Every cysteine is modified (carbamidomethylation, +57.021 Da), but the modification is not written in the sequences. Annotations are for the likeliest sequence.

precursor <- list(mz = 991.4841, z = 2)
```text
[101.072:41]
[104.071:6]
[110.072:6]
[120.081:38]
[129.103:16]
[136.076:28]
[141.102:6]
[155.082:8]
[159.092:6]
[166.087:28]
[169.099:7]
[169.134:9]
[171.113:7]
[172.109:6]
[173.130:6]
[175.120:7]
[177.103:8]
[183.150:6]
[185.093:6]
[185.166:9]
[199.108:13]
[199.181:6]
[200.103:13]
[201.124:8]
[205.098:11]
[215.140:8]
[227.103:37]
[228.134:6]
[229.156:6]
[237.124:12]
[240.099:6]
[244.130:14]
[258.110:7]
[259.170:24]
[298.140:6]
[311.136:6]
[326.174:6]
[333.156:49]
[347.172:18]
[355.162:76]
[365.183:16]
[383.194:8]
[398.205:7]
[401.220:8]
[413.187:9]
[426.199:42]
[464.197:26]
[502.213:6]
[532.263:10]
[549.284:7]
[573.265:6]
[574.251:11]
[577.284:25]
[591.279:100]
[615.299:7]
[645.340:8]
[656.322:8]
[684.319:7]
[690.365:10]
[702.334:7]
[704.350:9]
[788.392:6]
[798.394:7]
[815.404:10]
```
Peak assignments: 166.087 (y1); 237.124 (y2); 365.183 (y3); 591.279 (y5); 205.098 (b2); 333.156 (b3); 464.197 (b4); 577.284 (b5); 690.365 (b6); 347.172 (y3-18); 573.265 (y5-18); 574.251 (y5-17); 177.103 (a2); 549.284 (a5); 355.162 (PEQ internal); 426.199 (PEQA internal); 101.072 (Imm-Q); 120.081 (Imm-F)
First choice: GFQMILSGELDSLPEQAF
Confidence in the match: very strong
Modifications: none
Explained intensity: 56%
Backbone bonds with an ion: 9 of 17
Measured neutral mass: 1980.954 Da
Peptide ends: one end was not made by the enzyme
Stretches of unproven order: G1-F2, S7-L13, P14-E15

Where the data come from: The analysed material came from Marchantia polymorpha. Cleavage enzyme: trypsin. Precursors were fragmented using HCD; instrument: Q Exactive.